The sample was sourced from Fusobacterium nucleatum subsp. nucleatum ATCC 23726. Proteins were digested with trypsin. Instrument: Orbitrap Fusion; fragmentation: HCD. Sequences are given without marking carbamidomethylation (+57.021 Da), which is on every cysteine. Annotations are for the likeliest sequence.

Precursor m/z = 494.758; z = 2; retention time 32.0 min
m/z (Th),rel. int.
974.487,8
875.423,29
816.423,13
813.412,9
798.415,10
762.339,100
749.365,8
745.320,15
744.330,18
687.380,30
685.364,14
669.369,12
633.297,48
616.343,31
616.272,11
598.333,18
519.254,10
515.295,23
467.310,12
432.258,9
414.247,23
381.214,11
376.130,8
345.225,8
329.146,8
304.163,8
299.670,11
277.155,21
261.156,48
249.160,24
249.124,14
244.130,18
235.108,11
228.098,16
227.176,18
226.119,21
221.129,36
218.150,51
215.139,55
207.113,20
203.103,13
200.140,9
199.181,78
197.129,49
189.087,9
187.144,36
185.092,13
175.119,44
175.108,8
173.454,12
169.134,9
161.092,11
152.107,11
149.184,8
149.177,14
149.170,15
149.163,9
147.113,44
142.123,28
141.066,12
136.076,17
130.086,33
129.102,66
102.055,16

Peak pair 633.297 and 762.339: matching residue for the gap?
Difference 129.042, in line with glutamate (E) (residue mass 129.043).

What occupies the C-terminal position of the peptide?
That is arginine (R).

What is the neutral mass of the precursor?
(m/z − 1.00728) × 2 = 987.501 Da.

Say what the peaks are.
175.12 (y1); 304.16 (y2); 519.25 (y4); 633.30 (y5); 762.34 (y6); 875.42 (y7); 227.18 (b2); 616.27 (y5-17); 744.33 (y6-18); 745.32 (y6-17); 199.18 (a2); 102.06 (imm E)

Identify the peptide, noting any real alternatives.
1) LLENNTER, 99%